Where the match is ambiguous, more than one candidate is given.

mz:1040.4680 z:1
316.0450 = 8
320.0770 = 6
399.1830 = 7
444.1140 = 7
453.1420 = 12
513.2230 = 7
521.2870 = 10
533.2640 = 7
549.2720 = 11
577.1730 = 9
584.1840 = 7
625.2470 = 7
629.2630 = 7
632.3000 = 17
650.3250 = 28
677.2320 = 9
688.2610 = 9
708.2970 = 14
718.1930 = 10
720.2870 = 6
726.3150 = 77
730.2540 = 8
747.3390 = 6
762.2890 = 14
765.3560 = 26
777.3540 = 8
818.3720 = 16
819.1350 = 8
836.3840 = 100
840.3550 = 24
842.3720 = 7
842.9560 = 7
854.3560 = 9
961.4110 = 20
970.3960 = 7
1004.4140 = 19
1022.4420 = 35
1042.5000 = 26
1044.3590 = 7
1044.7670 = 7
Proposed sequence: VTNPHTDAW
Estimated probability: 0.99
PTMs: none; Formula: C46H65N13O15; Theoretical neutral mass: 1039.4723 Da; Precursor error: -11.1 ppm; Intensity explained: 54%; Source protein: Growth arrest and DNA damage-inducible protein GADD45 beta (GADD45B, O75293); Protein's organism: Homo sapiens; Neutral mass: 1039.461 Da; Stretches of unproven order: V1-T2
Explained peaks: a5 = 521.2870, b5 = 549.2720, y5 = 629.2630, b6-H2O = 632.3000, b6 = 650.3250, y6-H2O = 708.2970, y6 = 726.3150, b7-H2O = 747.3390, b7 = 765.3560, b8-H2O = 818.3720, b8 = 836.3840, y7 = 840.3550

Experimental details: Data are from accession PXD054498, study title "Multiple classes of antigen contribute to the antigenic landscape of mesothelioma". Sample source (organism): Homo sapiens. Sample conditions: material: pleural effusion cells; clinical group: epithelioid malignant pleural mesothelioma; extract: HLA class I peptides (W6/32 immunoprecipitation). Prep note: protease digestion skipped. Mass spectrometer: Bruker Daltonics timsTOF series.